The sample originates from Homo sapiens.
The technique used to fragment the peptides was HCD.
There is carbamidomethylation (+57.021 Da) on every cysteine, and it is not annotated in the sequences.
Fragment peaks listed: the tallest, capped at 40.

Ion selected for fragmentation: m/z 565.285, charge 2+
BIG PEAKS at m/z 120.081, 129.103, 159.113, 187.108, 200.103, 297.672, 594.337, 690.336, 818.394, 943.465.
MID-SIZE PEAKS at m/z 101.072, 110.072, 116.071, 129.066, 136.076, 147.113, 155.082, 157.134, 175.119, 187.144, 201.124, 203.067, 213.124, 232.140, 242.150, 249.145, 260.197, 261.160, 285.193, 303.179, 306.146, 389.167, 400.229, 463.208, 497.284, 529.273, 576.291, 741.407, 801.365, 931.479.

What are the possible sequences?
1. SVSDFPPPAGR (prob. 0.99)

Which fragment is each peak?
[(594.34, "y(6)"), (159.11, "a(2)"), (120.08, "imm. F"), (943.47, "y(9)"), (187.11, "b(2)"), (297.67, "y(6)^2"), (497.28, "y(5)"), (175.12, "y(1)"), (741.41, "y(7)"), (129.07, "internal AG"), (303.18, "y(3)"), (389.17, "b(4)"), (203.07, "internal SD"), (232.14, "y(2)"), (101.07, "internal AG-CO"), (400.23, "y(4)"), (249.15, "y(5)^2")]

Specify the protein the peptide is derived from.
Rab3 GTPase-activating protein catalytic subunit (RAB3GAP1, Q15042), residues 927 to 937.

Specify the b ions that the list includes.
b2 and b4.

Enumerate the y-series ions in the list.
y1, y2, y3, y4, y5, y6, y7 and y9.